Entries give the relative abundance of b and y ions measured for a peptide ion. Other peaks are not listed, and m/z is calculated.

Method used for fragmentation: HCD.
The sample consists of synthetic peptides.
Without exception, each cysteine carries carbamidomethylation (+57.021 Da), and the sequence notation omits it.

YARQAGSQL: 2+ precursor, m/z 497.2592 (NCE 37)
{132.102, 51} <y1>
{235.108, 11} <b2>
{260.137, 3} <b4^2+>
{260.160, 5} <y2>
{295.656, 5} <b5^2+>
{324.167, 4} <b6^2+>
{367.683, 9} <b7^2+>
{391.209, 48} <b3>
{519.267, 30} <b4>
{590.305, 35} <b5>
{647.326, 100} <b6>
{734.358, 68} <b7>
{759.411, 11} <y7>
{830.448, 10} <y8>
{862.417, 34} <b8>

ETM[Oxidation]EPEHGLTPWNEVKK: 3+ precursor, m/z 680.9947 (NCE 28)
{147.113, 16} <y1>
{231.098, 8} <b2>
{275.208, 11} <y2>
{374.276, 9} <y3>
{378.133, 3} <b3>
{402.224, 3} <y6^2+>
{450.751, 83} <y7^2+>
{501.274, 20} <y8^2+>
{503.319, 3} <y4>
{586.327, 2} <y10^2+>
{617.362, 14} <y5>
{654.857, 23} <y11^2+>
{719.378, 3} <y12^2+>
{767.904, 80} <y13^2+>
{803.441, 20} <y6>
{832.426, 16} <y14^2+>
{900.494, 100} <y7>
{905.943, 25} <y15^2+>
{927.351, 2} <b8>
{956.467, 3} <y16^2+>
{1001.541, 19} <y8>
{1040.435, 3} <b9>
{1114.625, 3} <y9>
{1141.483, 3} <b10>
{1171.647, 11} <y10>

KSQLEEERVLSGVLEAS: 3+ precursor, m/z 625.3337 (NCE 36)
{106.050, 34} <y1>
{177.087, 31} <y2>
{216.134, 4} <b2>
{306.130, 2} <y3>
{344.193, 2} <b3>
{457.277, 3} <b4>
{500.757, 3} <b8^2+>
{550.291, 3} <b9^2+>
{586.320, 3} <b5>
{606.833, 10} <b10^2+>
{650.349, 6} <b11^2+>
{678.859, 52} <b12^2+>
{728.394, 100} <b13^2+>
{784.936, 46} <b14^2+>
{844.405, 1} <b7>
{849.457, 29} <b15^2+>
{884.976, 3} <b16^2+>
{1000.506, 2} <b8>
{1099.574, 1} <b9>
{1212.658, 2} <b10>
{1356.712, 2} <b12>
{1455.780, 1} <b13>

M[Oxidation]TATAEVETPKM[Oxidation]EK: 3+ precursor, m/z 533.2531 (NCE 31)
{147.113, 31} <y1>
{249.090, 59} <b2>
{276.155, 5} <y2>
{320.127, 13} <b3>
{324.673, 21} <y5^2+>
{375.197, 26} <y6^2+>
{423.191, 8} <y3>
{439.718, 8} <y7^2+>
{489.252, 46} <y8^2+>
{551.286, 8} <y4>
{553.774, 46} <y9^2+>
{589.292, 92} <y10^2+>
{639.816, 97} <y11^2+>
{648.339, 64} <y5>
{675.334, 100} <y12^2+>
{720.323, 5} <b7>
{725.858, 31} <y13^2+>
{749.386, 41} <y6>
{878.429, 46} <y7>
{977.497, 23} <y8>
{1106.540, 15} <y9>
{1177.577, 5} <y10>

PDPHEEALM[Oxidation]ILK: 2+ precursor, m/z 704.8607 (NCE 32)
{147.113, 6} <y1>
{213.087, 7} <b2>
{260.197, 7} <y2>
{373.281, 2} <y3>
{445.206, 2} <b8^2+>
{447.199, 3} <b4>
{518.724, 10} <b9^2+>
{520.316, 2} <y4>
{550.294, 27} <y9^2+>
{575.266, 2} <b10^2+>
{576.241, 3} <b5>
{598.821, 100} <y10^2+>
{633.400, 2} <y5>
{656.334, 3} <y11^2+>
{776.321, 2} <b7>
{833.480, 7} <y7>
{889.405, 2} <b8>
{962.523, 19} <y8>
{1036.440, 4} <b9>
{1099.582, 4} <y9>
{1149.525, 2} <b10>
{1196.634, 3} <y10>

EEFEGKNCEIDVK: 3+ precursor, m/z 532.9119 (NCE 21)
{147.113, 2} <y1>
{246.181, 20} <y2>
{259.092, 10} <b2>
{361.208, 3} <y3>
{382.186, 3} <y6^2+>
{439.208, 4} <y7^2+>
{474.292, 10} <y4>
{503.255, 5} <y8^2+>
{531.766, 100} <y9^2+>
{596.287, 46} <y10^2+>
{603.335, 7} <y5>
{669.822, 55} <y11^2+>
{676.277, 5} <b11^2+>
{734.343, 2} <y12^2+>
{763.365, 2} <y6>
{877.408, 2} <y7>

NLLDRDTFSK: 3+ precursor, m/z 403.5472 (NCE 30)
{147.113, 49} <y1>
{228.134, 13} <b2>
{234.145, 33} <y2>
{377.198, 24} <y6^2+>
{381.213, 11} <y3>
{434.712, 93} <y7^2+>
{482.261, 22} <y4>
{491.254, 100} <y8^2+>
{547.796, 21} <y9^2+>
{868.416, 3} <y7>

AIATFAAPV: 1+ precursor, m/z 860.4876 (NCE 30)
{185.128, 21} <b2>
{215.139, 100} <y2>
{256.166, 28} <b3>
{286.176, 37} <y3>
{357.213, 18} <y4>
{504.282, 28} <y5>
{575.319, 63} <b6>
{646.356, 28} <b7>

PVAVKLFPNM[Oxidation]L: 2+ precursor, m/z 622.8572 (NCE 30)
{132.102, 2} <y1>
{197.128, 85} <b2>
{268.166, 60} <b3>
{279.137, 32} <y2>
{367.234, 27} <b4>
{378.244, 1} <b7^2+>
{393.180, 10} <y3>
{483.792, 23} <b9^2+>
{490.233, 100} <y4>
{495.329, 11} <b5>
{557.310, 20} <b10^2+>
{608.413, 25} <b6>
{637.301, 28} <y5>
{750.385, 5} <y6>
{755.481, 47} <b7>
{852.534, 4} <b8>
{878.480, 16} <y7>
{966.577, 14} <b9>
{977.549, 12} <y8>
{1048.586, 67} <y9>
{1113.613, 2} <b10>
{1147.654, 12} <y10>

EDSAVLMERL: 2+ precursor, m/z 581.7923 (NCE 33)
{132.102, 4} <y1>
{245.077, 8} <b2>
{288.203, 8} <y2>
{332.109, 7} <b3>
{403.146, 6} <b4>
{417.246, 11} <y3>
{502.214, 2} <b5>
{548.286, 55} <y4>
{661.370, 100} <y5>
{760.439, 46} <y6>
{831.476, 14} <y7>
{918.508, 22} <y8>
{1033.535, 5} <y9>

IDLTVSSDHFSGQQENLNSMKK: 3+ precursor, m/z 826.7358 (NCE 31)
{147.113, 15} <y1>
{229.118, 55} <b2>
{275.208, 9} <y2>
{342.202, 16} <b3>
{443.250, 17} <b4>
{493.280, 6} <y4>
{607.323, 7} <y5>
{638.819, 7} <y11^2+>
{682.335, 8} <y12^2+>
{755.870, 8} <y13^2+>
{824.399, 30} <y14^2+>
{834.450, 13} <y7>
{881.912, 9} <y15^2+>
{925.429, 25} <y16^2+>
{963.493, 7} <y8>
{968.945, 98} <y17^2+>
{1018.479, 78} <y18^2+>
{1069.003, 100} <y19^2+>
{1091.551, 10} <y9>
{1125.545, 34} <y20^2+>
{1183.058, 52} <y21^2+>
{1363.663, 16} <y12>

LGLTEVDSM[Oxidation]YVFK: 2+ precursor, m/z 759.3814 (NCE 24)
{147.113, 14} <y1>
{171.113, 13} <b2>
{284.197, 29} <b3>
{294.181, 43} <y2>
{385.245, 28} <b4>
{393.250, 12} <y3>
{502.742, 2} <y8^2+>
{514.287, 25} <b5>
{556.313, 10} <y4>
{567.263, 2} <y9^2+>
{613.356, 18} <b6>
{617.787, 22} <y10^2+>
{674.329, 17} <y11^2+>
{702.839, 5} <y12^2+>
{703.348, 10} <y5>
{728.383, 10} <b7>
{790.380, 29} <y6>
{815.415, 1} <b8>
{905.407, 100} <y7>
{962.450, 3} <b9>
{1004.476, 87} <y8>
{1125.513, 4} <b10>
{1133.518, 62} <y9>
{1224.582, 7} <b11>
{1234.566, 59} <y10>
{1347.650, 3} <y11>
{1371.650, 3} <b12>
{1404.672, 7} <y12>

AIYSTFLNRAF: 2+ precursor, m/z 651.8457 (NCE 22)
{166.086, 17} <y1>
{185.128, 44} <b2>
{237.123, 10} <y2>
{348.192, 34} <b3>
{393.224, 8} <y3>
{435.224, 11} <b4>
{507.267, 40} <y4>
{533.788, 44} <b9^2+>
{536.271, 8} <b5>
{559.785, 100} <y9^2+>
{569.306, 48} <b10^2+>
{620.352, 56} <y5>
{683.340, 10} <b6>
{767.420, 55} <y6>
{796.424, 19} <b7>
{868.468, 33} <y7>
{955.500, 73} <y8>
{1066.568, 14} <b9>
{1118.563, 84} <y9>
{1137.605, 18} <b10>